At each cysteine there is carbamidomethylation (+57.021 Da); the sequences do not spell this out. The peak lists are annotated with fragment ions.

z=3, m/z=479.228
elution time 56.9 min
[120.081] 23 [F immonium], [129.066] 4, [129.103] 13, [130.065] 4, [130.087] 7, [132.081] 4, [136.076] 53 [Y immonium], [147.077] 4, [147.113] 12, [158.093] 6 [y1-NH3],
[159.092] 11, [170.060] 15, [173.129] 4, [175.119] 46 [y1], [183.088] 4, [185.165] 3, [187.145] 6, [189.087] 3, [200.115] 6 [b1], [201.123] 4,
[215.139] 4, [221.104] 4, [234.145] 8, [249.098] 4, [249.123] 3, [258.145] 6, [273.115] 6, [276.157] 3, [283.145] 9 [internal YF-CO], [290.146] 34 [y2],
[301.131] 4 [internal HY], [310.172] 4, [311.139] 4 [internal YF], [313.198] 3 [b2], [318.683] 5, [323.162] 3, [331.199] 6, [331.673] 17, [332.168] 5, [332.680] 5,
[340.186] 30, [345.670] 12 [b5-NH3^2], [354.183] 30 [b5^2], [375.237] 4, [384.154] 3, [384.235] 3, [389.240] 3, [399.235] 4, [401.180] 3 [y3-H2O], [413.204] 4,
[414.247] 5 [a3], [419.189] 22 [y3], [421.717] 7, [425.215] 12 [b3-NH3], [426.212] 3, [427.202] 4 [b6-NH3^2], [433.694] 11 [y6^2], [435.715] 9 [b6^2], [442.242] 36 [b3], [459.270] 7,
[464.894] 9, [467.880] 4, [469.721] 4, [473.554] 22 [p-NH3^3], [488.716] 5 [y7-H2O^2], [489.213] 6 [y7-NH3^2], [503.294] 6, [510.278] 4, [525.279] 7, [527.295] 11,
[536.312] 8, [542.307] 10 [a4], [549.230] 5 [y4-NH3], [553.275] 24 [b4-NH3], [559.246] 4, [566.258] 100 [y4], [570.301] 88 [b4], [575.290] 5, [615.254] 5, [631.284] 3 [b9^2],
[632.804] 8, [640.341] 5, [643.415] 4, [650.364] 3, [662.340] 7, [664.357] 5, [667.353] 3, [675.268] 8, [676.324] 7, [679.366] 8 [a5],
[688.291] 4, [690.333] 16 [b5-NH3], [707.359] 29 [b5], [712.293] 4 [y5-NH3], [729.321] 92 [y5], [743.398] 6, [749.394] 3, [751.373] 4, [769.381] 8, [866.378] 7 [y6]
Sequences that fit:
#1 [Carbamyl]-RIEQHYFEDR (prob. 0.99)
Molecular formula: C62H90N20O20
Theoretical neutral mass: 1434.6640 Da
Protein: Metaxin-2 (MTX2, O75431)
Location: 248-257
Protein's organism: Homo sapiens
Residues the ladder does not order: none

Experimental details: organism=Homo sapiens. Experimental condition: run type: fraction series; strain: HEK293; material: cells; dose: 250 µg peptide; fraction: 03. enzyme=trypsin. Fragmentation = HCD.